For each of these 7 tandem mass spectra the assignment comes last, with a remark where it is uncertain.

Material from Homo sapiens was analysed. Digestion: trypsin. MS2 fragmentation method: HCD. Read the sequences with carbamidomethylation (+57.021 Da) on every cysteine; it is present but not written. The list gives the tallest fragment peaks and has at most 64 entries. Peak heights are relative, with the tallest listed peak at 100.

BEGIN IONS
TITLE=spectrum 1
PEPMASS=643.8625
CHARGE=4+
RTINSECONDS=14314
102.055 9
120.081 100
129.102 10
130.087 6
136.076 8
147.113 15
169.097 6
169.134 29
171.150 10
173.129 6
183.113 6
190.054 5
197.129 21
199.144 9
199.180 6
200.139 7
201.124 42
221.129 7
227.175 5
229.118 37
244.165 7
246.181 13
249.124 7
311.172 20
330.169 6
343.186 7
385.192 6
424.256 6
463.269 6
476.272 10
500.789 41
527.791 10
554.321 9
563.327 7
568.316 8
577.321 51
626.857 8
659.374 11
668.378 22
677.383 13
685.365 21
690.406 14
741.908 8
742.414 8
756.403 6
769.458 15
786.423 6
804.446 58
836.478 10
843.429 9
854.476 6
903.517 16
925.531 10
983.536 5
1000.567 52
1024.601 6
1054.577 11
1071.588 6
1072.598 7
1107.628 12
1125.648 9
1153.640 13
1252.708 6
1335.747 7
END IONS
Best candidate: VETGILRPGMVVTFAPVNITTEVK with an M+1 precursor [fairly high, 90%]
Explained intensity: 81%
Peak labels:
ion	m/z
immonium E	102.055
immonium F	120.081
y1-18	129.102
y1-17	130.087
y1	147.113
int(AP)	169.097
int(PV-28)	169.134
int(VV-28)	171.150
int(PV)	197.129
int(VV)	199.144
int(IL-28)	199.180
a2	201.124
int(TF-28)	221.129
int(IL)	227.175
b2	229.118
y2	246.181
int(TF)	249.124
int(PVN)	311.172
b3	330.169
int(PGMV)	385.192
int(PVNI)	424.256
y4	476.272
y9^2	500.789
b10^2	527.791
b11-18^2	568.316
y5	577.321
b12^2	626.857
b13-18^2	668.378
b13^2	677.383
y6	690.406
b14-18^2	741.908
b14-18^2 13C	742.414
b7	769.458
y7	804.446
y8	903.517
y9-17	983.536
y9	1000.567
b10	1054.577
a11	1125.648
b11	1153.640
b12	1252.708
b13-18	1335.747

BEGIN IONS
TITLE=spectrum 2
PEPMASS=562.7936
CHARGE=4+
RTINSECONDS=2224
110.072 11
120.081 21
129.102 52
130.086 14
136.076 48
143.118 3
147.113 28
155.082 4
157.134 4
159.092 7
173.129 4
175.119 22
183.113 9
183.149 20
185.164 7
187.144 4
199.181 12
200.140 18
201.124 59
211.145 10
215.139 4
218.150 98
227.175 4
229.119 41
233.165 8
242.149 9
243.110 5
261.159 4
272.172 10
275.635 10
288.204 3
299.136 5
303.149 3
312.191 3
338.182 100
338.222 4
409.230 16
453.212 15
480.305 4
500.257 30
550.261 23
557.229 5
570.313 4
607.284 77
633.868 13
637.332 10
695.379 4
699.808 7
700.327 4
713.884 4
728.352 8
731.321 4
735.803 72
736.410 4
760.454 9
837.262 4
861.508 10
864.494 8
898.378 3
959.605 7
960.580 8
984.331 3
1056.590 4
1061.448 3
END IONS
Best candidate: VEPITKHIGLVYSGM(+15.99)GPDYR [fairly high, 90%]
Explained intensity: 40%
Peak labels:
ion	m/z
immonium H	110.072
immonium Y	136.076
y1	175.119
a2	201.124
b2	229.119
y4^2	275.635
int(PIT)	312.191
y2	338.182
y3	453.212
y4	550.261
y5	607.284
y8	898.378
y9	1061.448

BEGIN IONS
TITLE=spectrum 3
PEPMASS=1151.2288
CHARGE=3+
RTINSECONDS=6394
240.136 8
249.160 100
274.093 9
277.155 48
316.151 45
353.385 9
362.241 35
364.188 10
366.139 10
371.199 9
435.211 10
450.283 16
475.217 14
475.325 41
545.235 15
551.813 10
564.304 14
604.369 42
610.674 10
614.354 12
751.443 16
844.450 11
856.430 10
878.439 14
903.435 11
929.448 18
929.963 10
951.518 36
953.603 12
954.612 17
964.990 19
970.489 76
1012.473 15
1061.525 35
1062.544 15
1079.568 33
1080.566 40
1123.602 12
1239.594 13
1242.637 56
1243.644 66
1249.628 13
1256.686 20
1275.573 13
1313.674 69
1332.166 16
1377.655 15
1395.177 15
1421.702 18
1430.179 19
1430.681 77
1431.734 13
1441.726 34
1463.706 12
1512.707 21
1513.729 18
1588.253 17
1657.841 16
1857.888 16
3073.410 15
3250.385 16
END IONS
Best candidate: YLSEVASGDN(+0.98)KQTTVSNSQQAYQEAFEISKK [low, 50%]; alternatively YLSEVASGDNKQ(+0.98)TTVSNSQQAYQEAFEISKK [very low, 35%]
The peaks do not settle the modification site.
Peak labels (first sequence):
ion	m/z
a2	249.160
b2	277.155
int(SEV)	316.151
y3	362.241
b3	364.188
b4-18	475.217
y4	475.325
y5	604.369
y6	751.443
y16^2	929.448
y8	951.518
y17-17^2	970.489
y9-17	1062.544
y9	1079.568
y9 13C	1080.566
y10	1242.637
y10 13C	1243.644
b12-18	1275.573
y11	1313.674
y25^2	1395.177
y26-18^2	1421.702
y26^2	1430.681
y12	1441.726
y29^2	1588.253
y16	1857.888
b28-17	3073.410

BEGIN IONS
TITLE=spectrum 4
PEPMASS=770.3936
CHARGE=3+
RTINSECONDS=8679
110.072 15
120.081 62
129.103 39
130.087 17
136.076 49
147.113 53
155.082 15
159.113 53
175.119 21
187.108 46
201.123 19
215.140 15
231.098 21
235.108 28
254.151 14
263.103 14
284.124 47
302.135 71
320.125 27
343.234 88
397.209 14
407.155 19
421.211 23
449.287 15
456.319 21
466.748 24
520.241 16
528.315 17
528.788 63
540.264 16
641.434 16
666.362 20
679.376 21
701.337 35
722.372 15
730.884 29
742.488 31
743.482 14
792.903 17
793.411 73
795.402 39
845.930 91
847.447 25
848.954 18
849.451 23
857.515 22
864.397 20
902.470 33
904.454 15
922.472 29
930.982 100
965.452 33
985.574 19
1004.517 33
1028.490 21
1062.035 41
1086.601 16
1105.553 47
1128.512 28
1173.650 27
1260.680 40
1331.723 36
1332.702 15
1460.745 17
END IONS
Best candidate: VSDFGLTKEASSTQDTGKLPVK with an M+1 precursor [fairly high, 90%]
Explained intensity: 40%
Peak labels:
ion	m/z
immonium F	120.081
y1-18	129.103
y1-17	130.087
y1	147.113
a2	159.113
b2	187.108
b3-18	284.124
b3	302.135
int(DFG)	320.125
y3	343.234
int(SDFG)	407.155
y4	456.319
y6	641.434
y13^2	666.362
y14-17^2	722.372
y14^2	730.884
y7	742.488
y8	857.515
y9	985.574
y11	1173.650
y12	1260.680
y13	1331.723

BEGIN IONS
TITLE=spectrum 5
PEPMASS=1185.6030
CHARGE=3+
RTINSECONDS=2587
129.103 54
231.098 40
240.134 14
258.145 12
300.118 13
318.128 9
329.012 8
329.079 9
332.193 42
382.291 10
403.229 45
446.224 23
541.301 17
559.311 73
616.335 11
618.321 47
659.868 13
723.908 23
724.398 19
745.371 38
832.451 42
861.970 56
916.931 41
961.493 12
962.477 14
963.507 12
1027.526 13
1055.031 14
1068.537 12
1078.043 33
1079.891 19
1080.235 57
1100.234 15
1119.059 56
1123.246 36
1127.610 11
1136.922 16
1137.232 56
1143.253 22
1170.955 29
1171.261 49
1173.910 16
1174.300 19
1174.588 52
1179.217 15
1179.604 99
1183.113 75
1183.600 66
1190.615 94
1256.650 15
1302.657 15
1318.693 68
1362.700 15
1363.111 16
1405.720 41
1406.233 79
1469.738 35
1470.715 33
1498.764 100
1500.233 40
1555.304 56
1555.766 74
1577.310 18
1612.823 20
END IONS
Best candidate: TSEKLGEWNEKVTQSDLYKKTQETLSQAGQK [high, 99%]
Explained intensity: 64%
Peak labels:
ion	m/z
y1-18	129.103
int(ET)	231.098
y2-17	258.145
b3-18	300.118
b3	318.128
y3	332.193
y4	403.229
b4	446.224
b5-18	541.301
b5	559.311
b6	616.335
y6	618.321
y13^2	723.908
b7	745.371
y8	832.451
y15^2	861.970
b16^2	916.931
y9	961.493
b18^2	1055.031
y19-18^2	1068.537
y28^3	1079.891
b19^2	1119.059
b20-17^2	1174.588
prec-18^3	1179.604
b20^2	1183.113
y11	1190.615
b11	1302.657
y12	1318.693
y24^2	1405.720
y24^2 13C	1406.233
y26^2	1498.764
y27^2	1555.304
b14-18	1612.823

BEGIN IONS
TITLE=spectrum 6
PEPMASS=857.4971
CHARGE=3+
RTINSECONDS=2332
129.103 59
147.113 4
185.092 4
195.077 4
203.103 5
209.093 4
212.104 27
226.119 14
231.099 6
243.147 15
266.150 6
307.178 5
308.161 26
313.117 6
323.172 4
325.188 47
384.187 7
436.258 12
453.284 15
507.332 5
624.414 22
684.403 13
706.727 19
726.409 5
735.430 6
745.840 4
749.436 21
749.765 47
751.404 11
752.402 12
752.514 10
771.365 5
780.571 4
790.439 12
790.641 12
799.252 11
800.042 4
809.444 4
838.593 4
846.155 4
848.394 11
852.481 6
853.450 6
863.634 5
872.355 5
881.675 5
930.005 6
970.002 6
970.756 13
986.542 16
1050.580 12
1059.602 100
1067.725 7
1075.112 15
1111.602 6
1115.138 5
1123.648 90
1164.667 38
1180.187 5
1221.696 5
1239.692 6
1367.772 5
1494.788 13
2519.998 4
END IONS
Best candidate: KNPLPPSVGVVDKKEETQPPVALK [fairly high, 90%]
Explained intensity: 43%
Peak labels:
ion	m/z
y1-18	129.103
y1	147.113
b2-17	226.119
b2	243.147
b3-17	323.172
int(NPL)	325.188
b4-17	436.258
b4	453.284
y6	624.414
y12^2	684.403
y7-17	735.430
y20-18^2	1050.580
y20^2	1059.602
y10	1111.602
y22^2	1164.667
y23^2	1221.696
y11	1239.692
y12	1367.772

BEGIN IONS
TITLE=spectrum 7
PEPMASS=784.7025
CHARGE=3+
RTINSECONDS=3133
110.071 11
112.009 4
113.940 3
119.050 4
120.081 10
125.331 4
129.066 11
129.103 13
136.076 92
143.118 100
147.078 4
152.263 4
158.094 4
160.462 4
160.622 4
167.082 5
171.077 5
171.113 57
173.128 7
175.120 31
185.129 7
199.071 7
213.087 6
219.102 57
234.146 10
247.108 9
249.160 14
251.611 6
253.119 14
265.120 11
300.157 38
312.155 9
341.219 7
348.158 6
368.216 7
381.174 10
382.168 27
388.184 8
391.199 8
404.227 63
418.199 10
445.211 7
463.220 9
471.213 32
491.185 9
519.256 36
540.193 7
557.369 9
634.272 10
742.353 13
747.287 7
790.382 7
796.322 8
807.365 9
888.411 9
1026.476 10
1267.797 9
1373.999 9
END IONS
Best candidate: GLEYLYLNVHDEDRDDQTR with an M+1 precursor [fairly high, 90%]
Explained intensity: 53%
Peak labels:
ion	m/z
immonium H	110.071
immonium Y	136.076
a2	143.118
y1-17	158.094
b2	171.113
y1	175.120
b3	300.157
int(YLN)	391.199
y3	404.227
b4-18	445.211
b4	463.220
y4	519.256
y6	790.382
y14^2	888.411
y16^2	1026.476